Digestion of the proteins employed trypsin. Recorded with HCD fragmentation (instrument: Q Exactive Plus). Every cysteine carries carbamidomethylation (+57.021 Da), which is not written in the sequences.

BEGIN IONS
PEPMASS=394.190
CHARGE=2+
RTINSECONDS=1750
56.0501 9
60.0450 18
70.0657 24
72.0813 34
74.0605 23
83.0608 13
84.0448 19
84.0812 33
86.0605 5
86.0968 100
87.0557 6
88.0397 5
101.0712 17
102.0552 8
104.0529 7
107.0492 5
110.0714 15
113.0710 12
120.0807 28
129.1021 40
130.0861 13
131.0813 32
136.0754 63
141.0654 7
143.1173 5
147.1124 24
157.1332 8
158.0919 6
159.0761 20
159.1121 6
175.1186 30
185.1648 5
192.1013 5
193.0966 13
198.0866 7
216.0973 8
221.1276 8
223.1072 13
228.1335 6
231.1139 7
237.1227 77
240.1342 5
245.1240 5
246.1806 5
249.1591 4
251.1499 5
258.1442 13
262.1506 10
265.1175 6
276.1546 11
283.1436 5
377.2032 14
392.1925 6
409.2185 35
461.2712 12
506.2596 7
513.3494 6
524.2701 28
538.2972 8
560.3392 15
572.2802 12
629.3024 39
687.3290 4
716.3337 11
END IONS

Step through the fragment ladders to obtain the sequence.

Precursor m/z 394.190 at 2+ works out to 786.365 Da neutral mass.

y ions: C-terminus first, starting mass water plus a proton (19.018):
y1 175.1186: +156.1008 = R
y2 262.1506: +87.0320 = S
y3 409.2185: +147.0679 = F
y4 572.2802: +163.0617 = Y
y5 629.3024: +57.0222 = G
y6 716.3337: +87.0313 = S
The last y ion falls 71.04 short of MH+, which corresponds to A

b series (read from the N-terminus; start 1.007, a proton):
b2 159.0761: +158.0688 = a gap that fits A + S, or G + T (order open)
b3 216.0973: +57.0212 = G

Spectrum assigned to ASGYFSR (calc. 786.366 Da).

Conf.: firm
What each peak is: 60.05 = immonium S, 120.08 = immonium F, 131.08 = a2, 136.08 = immonium Y, 141.07 = b2-H2O, 158.09 = y1-NH3, 159.08 = b2, 175.12 = y1, 198.09 = b3-H2O, 216.10 = b3, 245.12 = y2-NH3, 262.15 = y2, 392.19 = y3-NH3, 409.22 = y3, 572.28 = y4, 629.30 = y5, 716.33 = y6